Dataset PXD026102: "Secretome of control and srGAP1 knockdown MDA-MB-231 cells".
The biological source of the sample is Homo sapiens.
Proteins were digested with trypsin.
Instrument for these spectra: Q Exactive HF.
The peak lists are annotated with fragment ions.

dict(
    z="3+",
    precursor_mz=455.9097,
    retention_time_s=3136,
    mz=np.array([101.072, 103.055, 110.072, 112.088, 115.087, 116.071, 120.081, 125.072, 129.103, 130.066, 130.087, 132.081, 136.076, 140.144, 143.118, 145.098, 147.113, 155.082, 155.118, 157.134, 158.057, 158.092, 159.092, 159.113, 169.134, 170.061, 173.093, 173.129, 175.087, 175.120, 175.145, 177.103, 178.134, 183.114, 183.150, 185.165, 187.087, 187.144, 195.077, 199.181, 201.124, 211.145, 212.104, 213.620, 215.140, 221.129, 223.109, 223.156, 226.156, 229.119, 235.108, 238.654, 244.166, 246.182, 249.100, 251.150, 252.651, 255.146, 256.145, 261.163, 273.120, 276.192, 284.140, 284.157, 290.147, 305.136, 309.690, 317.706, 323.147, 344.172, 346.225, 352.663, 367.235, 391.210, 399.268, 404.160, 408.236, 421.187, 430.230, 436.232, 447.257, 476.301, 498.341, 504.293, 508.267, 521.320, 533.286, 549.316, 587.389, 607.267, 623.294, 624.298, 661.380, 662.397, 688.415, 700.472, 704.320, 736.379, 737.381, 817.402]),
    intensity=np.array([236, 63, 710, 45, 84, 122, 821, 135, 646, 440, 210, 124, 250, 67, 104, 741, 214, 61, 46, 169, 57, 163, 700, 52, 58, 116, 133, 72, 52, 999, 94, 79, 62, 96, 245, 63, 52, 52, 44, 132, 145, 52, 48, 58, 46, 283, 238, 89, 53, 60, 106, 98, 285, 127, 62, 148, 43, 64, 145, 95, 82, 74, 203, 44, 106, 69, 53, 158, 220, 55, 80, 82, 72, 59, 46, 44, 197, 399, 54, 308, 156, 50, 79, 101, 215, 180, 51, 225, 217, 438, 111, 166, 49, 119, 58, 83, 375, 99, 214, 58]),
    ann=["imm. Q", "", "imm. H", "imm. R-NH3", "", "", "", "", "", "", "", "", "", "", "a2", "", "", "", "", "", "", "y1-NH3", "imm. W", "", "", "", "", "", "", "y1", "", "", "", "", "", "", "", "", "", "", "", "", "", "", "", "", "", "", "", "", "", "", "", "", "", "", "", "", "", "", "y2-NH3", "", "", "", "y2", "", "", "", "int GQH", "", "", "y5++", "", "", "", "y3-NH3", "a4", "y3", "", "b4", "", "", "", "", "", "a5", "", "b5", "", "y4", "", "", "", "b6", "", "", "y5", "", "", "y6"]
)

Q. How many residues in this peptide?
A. Length: 11 residues.

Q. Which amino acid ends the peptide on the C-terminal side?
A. The residue is arginine (R).

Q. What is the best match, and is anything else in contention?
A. LGQHLLPWMDR (high, 99%)

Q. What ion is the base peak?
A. The ion y1 accounts for m/z 175.120: the last residue (R), charge 1+.

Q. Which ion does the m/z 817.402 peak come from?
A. m/z 817.402 is identified as y6, representing the last 6 residues (LPWMDR), charge 1+.

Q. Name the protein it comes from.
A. Transcobalamin-2 (TCN2, P20062), residues 34 to 44.

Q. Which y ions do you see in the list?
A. y1, y2, y3, y4, y5 and y6.